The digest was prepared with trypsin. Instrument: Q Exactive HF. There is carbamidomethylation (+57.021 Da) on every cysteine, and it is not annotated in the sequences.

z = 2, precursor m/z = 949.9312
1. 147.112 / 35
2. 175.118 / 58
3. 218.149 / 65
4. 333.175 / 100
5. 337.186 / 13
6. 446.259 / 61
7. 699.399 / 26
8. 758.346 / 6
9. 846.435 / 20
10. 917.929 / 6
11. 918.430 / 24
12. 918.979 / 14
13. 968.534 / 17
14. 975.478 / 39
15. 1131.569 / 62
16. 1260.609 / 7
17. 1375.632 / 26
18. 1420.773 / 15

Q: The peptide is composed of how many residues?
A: 18 residues in total.

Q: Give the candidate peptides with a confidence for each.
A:
* VGYGM[+15.9949]DEGVEM[+15.9949]GPVIDAK (confident, 99%)

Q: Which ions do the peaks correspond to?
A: 147.11 y1, 218.15 y2, 333.18 y3, 446.26 y4, 699.40 y7, 846.44 y8, 917.93 p-CH4SO^2, 975.48 y9, 1131.57 y11, 1260.61 y12, 1375.63 y13

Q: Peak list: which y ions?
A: y1, y2, y3, y4, y7, y8, y9, y11, y12 and y13.

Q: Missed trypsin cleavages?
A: No missed cleavages.

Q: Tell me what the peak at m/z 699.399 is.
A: The annotation at m/z 699.399 is y7, which stands for the last 7 residues (GPVIDAK), charge 1+.